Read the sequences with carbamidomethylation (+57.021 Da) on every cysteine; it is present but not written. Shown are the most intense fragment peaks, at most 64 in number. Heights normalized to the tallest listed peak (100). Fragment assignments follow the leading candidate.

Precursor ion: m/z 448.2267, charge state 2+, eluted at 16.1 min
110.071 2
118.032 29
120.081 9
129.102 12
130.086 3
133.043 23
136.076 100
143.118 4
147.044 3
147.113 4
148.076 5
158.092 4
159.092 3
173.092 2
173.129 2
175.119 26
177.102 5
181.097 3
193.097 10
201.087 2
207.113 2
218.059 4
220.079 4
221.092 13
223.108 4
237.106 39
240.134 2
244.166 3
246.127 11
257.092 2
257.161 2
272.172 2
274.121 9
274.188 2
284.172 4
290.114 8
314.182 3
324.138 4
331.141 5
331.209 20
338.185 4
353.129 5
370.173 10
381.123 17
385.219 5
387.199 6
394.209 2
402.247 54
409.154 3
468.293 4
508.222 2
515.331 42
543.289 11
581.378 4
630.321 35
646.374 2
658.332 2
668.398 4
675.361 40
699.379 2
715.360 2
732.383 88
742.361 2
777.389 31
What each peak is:
175.12,y1
274.19,y2
331.21,y3
402.25,y4
515.33,y5
675.36,y6
338.19,y6++
732.38,y7
221.09,b2
381.12,b3
158.09,y1-NH3
257.16,y2-NH3
314.18,y3-NH3
385.22,y4-NH3
658.33,y6-NH3
715.36,y7-NH3
193.10,a2
353.13,a3
218.06,internal-GC
246.13,internal-CL-CO
274.12,internal-CL
331.14,internal-GCL
133.04,Imm-C(cam)
136.08,Imm-Y
Peptide call: YGCLAGVR [almost certain, 99%]
Mods: only the fixed ones
Chemical formula: C38H62N12O11S
Error: +0.8 ppm
Explained intensity: 63%
Backbone bonds with an ion: 7 of 7
Organism: Homo sapiens
Residues whose order the peaks leave open: none

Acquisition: Taxonomy: Homo sapiens. Recorded for this sample: strain: HEK-293T; material: cells; genotype: Flag empty vector; treatment: anti-Flag immunoprecipitation; time: 48 h after transfection; extract: Flag M2-agarose pull-down, SDS-PAGE. The proteins had been digested by trypsin. Acquired on Orbitrap Fusion Lumos with HCD.